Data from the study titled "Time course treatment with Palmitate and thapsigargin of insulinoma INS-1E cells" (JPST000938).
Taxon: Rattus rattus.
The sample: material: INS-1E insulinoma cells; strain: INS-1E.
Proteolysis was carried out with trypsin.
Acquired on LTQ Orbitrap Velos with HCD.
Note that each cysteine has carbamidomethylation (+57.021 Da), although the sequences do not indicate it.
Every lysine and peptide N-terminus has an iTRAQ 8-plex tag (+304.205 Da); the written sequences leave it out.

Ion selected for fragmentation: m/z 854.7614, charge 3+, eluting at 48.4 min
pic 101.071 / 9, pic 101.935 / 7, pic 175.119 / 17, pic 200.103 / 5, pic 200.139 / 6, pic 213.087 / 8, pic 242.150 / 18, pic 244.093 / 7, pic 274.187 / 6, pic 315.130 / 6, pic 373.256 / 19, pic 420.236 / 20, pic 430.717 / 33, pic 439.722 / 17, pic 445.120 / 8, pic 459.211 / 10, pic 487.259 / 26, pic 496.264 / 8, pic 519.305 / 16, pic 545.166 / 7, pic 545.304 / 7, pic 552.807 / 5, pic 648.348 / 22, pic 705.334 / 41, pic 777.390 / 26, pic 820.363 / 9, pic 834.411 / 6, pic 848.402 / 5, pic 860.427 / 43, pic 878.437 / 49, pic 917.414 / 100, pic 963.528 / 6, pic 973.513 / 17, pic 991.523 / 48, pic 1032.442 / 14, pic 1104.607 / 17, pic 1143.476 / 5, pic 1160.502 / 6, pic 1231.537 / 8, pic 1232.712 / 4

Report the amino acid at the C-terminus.
Arginine [R].

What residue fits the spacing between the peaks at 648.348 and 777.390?
The step is 129.042; glutamate (E) has residue mass 129.043 and matches it.

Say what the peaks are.
175.119 = y1 +R, 274.187 = y2 +V, 373.256 = y3 +V, 545.304 = y5 +GD, 705.334 = y6 +C, 820.363 = y7 +D, 917.414 = y8 +P, 459.211 = y8++, 1032.442 = y9 +D, 1160.502 = y10 +Q, 1231.537 = y11 +A, 420.236 = b1 +D, 519.305 = b2 +V, 648.348 = b3 +E, 777.390 = b4 +E, 878.437 = b5 +T, 991.523 = b6 +L, 1104.607 = b7 +L, 1143.476 = y10-NH3, 834.411 = y15-NH3++, 860.427 = b5-H2O, 973.513 = b6-H2O, 963.528 = a6, 200.103 = internal AQ, 213.087 = internal DP, 242.150 = internal LQ, 244.093 = internal QD, 315.130 = internal AQD, 545.166 = internal PDCGD, 101.071 = imm. Q

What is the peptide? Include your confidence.
DVEETLLQVAQDPDCGDVVR [very strong]

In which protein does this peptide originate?
Phosphatidate cytidylyltransferase, mitochondrial (Tamm41, D3ZKT0, Rattus norvegicus), residues 271 to 290.

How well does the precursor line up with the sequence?
Calculated m/z: 854.7601; error: +1.5 ppm.